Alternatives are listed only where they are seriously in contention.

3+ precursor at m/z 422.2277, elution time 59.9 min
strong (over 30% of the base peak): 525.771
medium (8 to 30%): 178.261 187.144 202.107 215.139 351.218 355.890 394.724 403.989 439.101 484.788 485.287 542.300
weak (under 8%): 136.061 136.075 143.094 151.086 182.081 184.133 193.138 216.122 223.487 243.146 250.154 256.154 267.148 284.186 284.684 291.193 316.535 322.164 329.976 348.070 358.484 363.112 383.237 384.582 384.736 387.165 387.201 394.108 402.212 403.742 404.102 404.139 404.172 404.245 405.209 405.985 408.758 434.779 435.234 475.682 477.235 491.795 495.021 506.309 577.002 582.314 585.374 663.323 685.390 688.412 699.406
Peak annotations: 182.08 y1, 394.72 y6²⁺, 525.77 y8²⁺, 582.31 y9²⁺, 215.14 b2, 477.24 b4, 542.30 b9²⁺, 187.14 a2, 136.08 imm(Y)
Suggested sequence: TLFDSRHLLY
Certainty: 0.90
PTMs: none; Formula: C59H89N15O16; Calculated mass: 1263.6612 Da; Cleavages seen: 4 of 9; Protein match: Neurofibromin (NF1, P21359); Organism: Homo sapiens; Residues whose order the peaks leave open: F3-D4, S5-L9

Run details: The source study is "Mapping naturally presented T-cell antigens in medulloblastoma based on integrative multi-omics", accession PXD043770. Material from Homo sapiens was analysed. Conditions of this sample: material: brain tumor tissue; clinical group: medulloblastoma; extract: HLA class I immunoprecipitation (W6/32). Prep note: protease digestion skipped. Setup: Orbitrap Fusion Lumos, CID.